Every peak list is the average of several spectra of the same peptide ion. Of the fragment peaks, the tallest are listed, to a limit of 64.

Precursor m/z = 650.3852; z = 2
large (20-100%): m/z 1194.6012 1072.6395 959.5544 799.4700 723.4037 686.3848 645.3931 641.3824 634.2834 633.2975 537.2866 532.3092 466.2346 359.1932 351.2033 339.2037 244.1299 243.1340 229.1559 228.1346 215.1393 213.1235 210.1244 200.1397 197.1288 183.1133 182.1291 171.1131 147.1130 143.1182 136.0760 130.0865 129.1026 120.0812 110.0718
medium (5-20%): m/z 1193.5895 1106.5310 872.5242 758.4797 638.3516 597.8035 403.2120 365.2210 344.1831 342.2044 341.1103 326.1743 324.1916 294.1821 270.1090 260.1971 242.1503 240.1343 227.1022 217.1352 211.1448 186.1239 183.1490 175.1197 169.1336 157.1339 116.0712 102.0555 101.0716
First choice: QVISNLLSNAIK
Probability: 60%
Alternative assignments: QVLSNLLSNALK - 40%
Fragment assignments (top candidate): a2 at 200.14 | y1-18 at 129.10 | y1 at 147.11 | b2 at 228.13 | y10 at 1072.64 | y5 at 532.31 | y9 at 959.55 | precursor-18^2+ at 641.38 | y6 at 645.39 | b2-18 at 210.12 | y1-17 at 130.09 | b3-17 at 324.19 | y8 at 872.52 | y7 at 758.48 | a1 at 101.07 | b6-17 at 638.35 | y2 at 260.20

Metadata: Taxonomy: Escherichia coli. Precursors were fragmented using HCD.